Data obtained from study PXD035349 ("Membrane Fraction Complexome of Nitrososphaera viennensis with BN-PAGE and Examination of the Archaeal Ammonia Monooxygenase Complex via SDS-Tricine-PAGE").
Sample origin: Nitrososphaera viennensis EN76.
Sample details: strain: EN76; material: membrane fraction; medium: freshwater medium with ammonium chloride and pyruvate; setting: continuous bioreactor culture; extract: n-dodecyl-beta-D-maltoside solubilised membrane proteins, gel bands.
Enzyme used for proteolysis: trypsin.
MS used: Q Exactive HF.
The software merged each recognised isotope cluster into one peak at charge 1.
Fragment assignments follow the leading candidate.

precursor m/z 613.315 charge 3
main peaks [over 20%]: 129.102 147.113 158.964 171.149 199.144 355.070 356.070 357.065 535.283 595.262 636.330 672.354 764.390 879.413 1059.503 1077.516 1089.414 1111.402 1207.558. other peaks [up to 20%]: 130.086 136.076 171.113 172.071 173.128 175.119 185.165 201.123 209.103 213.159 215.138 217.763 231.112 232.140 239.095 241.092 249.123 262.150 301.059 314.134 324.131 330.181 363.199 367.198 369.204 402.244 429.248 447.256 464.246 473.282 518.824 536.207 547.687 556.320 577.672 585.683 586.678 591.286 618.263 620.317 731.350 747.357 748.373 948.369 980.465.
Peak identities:
m/z 171.149: a2
m/z 175.119: y1
m/z 199.144: b2
m/z 262.150: y2
m/z 314.134: internal-PTD
m/z 363.199: y3
m/z 429.248: b4-H2O
m/z 447.256: b4
m/z 464.246: y4
m/z 535.283: y5
m/z 636.330: y6
m/z 747.357: y7-NH3
m/z 764.390: y7
m/z 879.413: y8
m/z 980.465: y9
m/z 1059.503: y10-H2O
m/z 1077.516: y10
Best candidate: VVFTVTNPTDQTATTSR (confidence 0.99)
Modifications: none
Explained intensity: 34%
Cleavages seen: 12 of 16
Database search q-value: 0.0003
Protein: Late embryogenesis abundant protein LEA-2 subgroup domain-containing protein (NVIE_013120, A0A060HQV1)
Location: 59-75
Taxon: Nitrososphaera viennensis
Stretches of unproven order: F3-T4, V5-N7